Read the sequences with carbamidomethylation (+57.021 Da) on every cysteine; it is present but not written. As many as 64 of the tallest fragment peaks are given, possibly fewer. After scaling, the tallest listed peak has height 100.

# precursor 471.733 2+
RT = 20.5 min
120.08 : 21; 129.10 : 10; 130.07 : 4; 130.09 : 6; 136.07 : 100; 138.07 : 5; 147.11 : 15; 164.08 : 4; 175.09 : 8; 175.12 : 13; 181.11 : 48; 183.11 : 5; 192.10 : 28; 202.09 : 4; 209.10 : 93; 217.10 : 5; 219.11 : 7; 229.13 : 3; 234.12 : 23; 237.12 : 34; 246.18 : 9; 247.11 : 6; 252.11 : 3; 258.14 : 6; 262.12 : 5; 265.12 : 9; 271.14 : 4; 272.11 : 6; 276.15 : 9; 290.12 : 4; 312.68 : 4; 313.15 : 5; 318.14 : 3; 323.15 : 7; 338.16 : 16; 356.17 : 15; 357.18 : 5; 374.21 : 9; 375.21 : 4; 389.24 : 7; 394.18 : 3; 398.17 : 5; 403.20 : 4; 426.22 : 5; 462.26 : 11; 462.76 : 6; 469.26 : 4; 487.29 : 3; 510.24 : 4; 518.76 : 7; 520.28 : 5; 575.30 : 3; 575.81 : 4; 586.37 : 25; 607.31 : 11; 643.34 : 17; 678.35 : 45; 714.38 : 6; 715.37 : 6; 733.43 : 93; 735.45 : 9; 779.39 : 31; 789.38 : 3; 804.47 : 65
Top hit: YTASMIEK
How sure: 0.99
Modified residues: none; Molecular formula: C41H67N9O14S; Theoretical neutral mass: 941.4528 Da; Share of listed intensity explained: 33%; Precursor neutral mass: 941.451 Da; Order not shown by the fragments: none
Interpreted peaks:
| m/z | ion |
|---|---|
| 147.11 | y1 |
| 276.15 | y2 |
| 389.24 | y3 |
| 520.28 | y4 |
| 607.31 | y5 |
| 678.35 | y6 |
| 779.39 | y7 |
| 265.12 | b2 |
| 129.10 | y1-H2O |
| 130.09 | y1-NH3 |
| 258.14 | y2-H2O |
| 247.11 | b2-H2O |
| 318.14 | b3-H2O |
| 237.12 | a2 |
| 272.11 | internal-ASM-H2O |
| 290.12 | internal-ASM |
| 403.20 | internal-ASMI |
| 136.07 | imm(Y) |

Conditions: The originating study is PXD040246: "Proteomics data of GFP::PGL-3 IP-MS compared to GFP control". Organism: Caenorhabditis elegans. Sample details: material: embryos; treatment: heat stress (26 °C); extract: GFP-Trap immunoprecipitation. The sample was digested using trypsin. Run on Orbitrap Exploris 480, fragmented with HCD.